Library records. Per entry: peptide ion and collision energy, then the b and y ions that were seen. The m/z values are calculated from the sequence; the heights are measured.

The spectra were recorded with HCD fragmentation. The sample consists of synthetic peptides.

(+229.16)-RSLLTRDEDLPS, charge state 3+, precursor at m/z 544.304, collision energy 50
106.050 / 1 "y1"
193.639 / 15 "b1²⁺"
203.103 / 100 "y2"
237.155 / 8 "b2²⁺"
293.697 / 7 "b3²⁺"
350.239 / 6 "b4²⁺"
386.271 / 10 "b1"
400.763 / 8 "b5²⁺"
473.303 / 3 "b2"
478.814 / 10 "b6²⁺"
536.327 / 25 "b7²⁺"
586.387 / 3 "b3"
600.849 / 16 "b8²⁺"
658.362 / 23 "b9²⁺"
699.471 / 3 "b4"
800.519 / 4 "b5"

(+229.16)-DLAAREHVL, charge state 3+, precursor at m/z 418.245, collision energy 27
132.102 / 4 "y1"
231.170 / 5 "y2"
345.197 / 3 "b1"
378.732 / 1 "b5²⁺"
443.253 / 7 "b6²⁺"
454.769 / 1 "y8²⁺"
458.281 / 2 "b2"
511.783 / 100 "b7²⁺"
561.317 / 10 "b8²⁺"

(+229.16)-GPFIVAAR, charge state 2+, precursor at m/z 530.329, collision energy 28
175.119 / 100 "y1"
246.156 / 4 "y2"
287.192 / 36 "b1"
317.193 / 6 "y3"
387.237 / 1 "y7²⁺"
416.262 / 5 "y4"
531.313 / 26 "b3"
644.397 / 44 "b4"
676.414 / 2 "y6"
743.465 / 31 "b5"
773.467 / 20 "y7"
814.502 / 30 "b6"
885.540 / 29 "b7"

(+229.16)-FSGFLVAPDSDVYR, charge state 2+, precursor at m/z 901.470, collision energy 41
175.119 / 77 "y1"
338.182 / 19 "y2"
377.239 / 34 "b1"
437.251 / 100 "y3"
464.271 / 23 "b2"
521.292 / 43 "b3"
552.278 / 7 "y4"
639.310 / 78 "y5"
668.361 / 89 "b4"
781.445 / 76 "b5"
851.389 / 15 "y7"
880.513 / 37 "b6"
922.427 / 13 "y8"
951.550 / 18 "b7"
1021.495 / 8 "y9"
1134.579 / 6 "y10"
1163.630 / 2 "b9"
1281.647 / 3 "y11"
1338.669 / 5 "y12"
1365.689 / 3 "b11"
1425.701 / 8 "y13"
1627.821 / 2 "b13"

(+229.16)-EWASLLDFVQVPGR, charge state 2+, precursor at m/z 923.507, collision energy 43
175.119 / 34 "y1"
232.140 / 3 "y2"
329.193 / 74 "y3"
359.213 / 100 "b1"
428.262 / 18 "y4"
545.292 / 38 "b2"
556.320 / 10 "y5"
616.329 / 33 "b3"
655.389 / 7 "y6"
703.361 / 37 "b4"
802.457 / 67 "y7"
816.445 / 25 "b5"
917.484 / 7 "y8"
929.529 / 8 "b6"
1030.568 / 6 "y9"
1044.556 / 38 "b7"
1143.652 / 3 "y10"
1191.625 / 9 "b8"
1230.684 / 7 "y11"
1290.693 / 3 "b9"
1301.721 / 6 "y12"
1487.801 / 5 "y13"

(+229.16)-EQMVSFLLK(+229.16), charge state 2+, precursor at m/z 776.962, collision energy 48
359.213 / 81 "b1"
376.276 / 39 "y1"
487.271 / 100 "b2"
489.360 / 21 "y2"
602.444 / 9 "y3"
618.312 / 51 "b3"
717.380 / 22 "b4"
749.512 / 3 "y4"
804.412 / 21 "b5"
836.544 / 5 "y5"
951.481 / 5 "b6"
1064.565 / 1 "b7"

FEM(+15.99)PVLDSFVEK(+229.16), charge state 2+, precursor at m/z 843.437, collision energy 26
277.118 / 17 "b2"
376.276 / 29 "y1"
424.154 / 74 "b3"
505.318 / 30 "y2"
521.206 / 2 "b4"
604.387 / 29 "y3"
620.275 / 19 "b5"
631.863 / 43 "y9²⁺"
705.381 / 49 "y10²⁺"
733.359 / 17 "b6"
751.455 / 19 "y4"
838.487 / 45 "y5"
848.386 / 9 "b7"
953.514 / 63 "y6"
1066.598 / 48 "y7"
1165.667 / 7 "y8"
1262.719 / 100 "y9"

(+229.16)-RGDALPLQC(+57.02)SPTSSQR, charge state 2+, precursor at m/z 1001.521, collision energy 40
175.119 / 78 "y1"
303.178 / 8 "y2"
386.271 / 46 "b1"
390.210 / 12 "y3"
443.293 / 15 "b2"
477.242 / 10 "y4"
540.822 / 14 "b8²⁺"
558.320 / 100 "b3"
620.837 / 17 "b9²⁺"
629.357 / 36 "b4"
675.342 / 24 "y6"
742.441 / 34 "b5"
762.374 / 18 "y7"
922.405 / 17 "y8"
952.578 / 22 "b7"
1050.463 / 10 "y9"
1080.636 / 16 "b8"
1260.600 / 64 "y11"
1327.699 / 9 "b10"
1373.684 / 11 "y12"
1444.721 / 45 "y13"
1616.770 / 8 "y15"

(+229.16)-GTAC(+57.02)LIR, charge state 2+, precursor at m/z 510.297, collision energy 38
175.119 / 100 "y1"
287.192 / 6 "b1"
288.203 / 5 "y2"
388.239 / 9 "b2"
401.287 / 3 "y3"
459.276 / 23 "b3"
561.318 / 4 "y4"
619.307 / 86 "b4"
632.355 / 8 "y5"
732.391 / 60 "b5"
733.403 / 24 "y6"
845.475 / 17 "b6"

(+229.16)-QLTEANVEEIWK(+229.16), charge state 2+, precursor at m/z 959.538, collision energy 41
358.229 / 100 "b1"
376.276 / 52 "y1"
471.313 / 40 "b2"
562.355 / 53 "y2"
572.361 / 27 "b3"
675.439 / 16 "y3"
701.403 / 42 "b4"
772.440 / 26 "b5"
804.482 / 8 "y4"
886.483 / 40 "b6"
933.524 / 7 "y5"
985.552 / 11 "b7"
1032.593 / 3 "y6"
1114.594 / 13 "b8"
1146.636 / 2 "y7"
1217.673 / 3 "y8"
1243.637 / 11 "b9"
1346.715 / 1 "y9"
1356.721 / 2 "b10"